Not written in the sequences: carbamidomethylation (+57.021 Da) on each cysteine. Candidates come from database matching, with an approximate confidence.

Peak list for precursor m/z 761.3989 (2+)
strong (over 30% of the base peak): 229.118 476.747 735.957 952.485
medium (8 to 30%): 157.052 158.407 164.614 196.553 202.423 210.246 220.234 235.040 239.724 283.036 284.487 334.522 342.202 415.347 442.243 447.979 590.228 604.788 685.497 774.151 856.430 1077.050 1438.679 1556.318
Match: VEILDPPSGAVPGDR - low
Peak identities: 229.12: b2 | 342.20: b3 | 476.75: y10(2+) | 952.49: y10

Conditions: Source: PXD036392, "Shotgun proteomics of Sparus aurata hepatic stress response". The sample originates from Sparus aurata. Sample details: material: liver; trial: net handling; time: 45 days. Cleavage enzyme: trypsin. Source instrument: Q Exactive.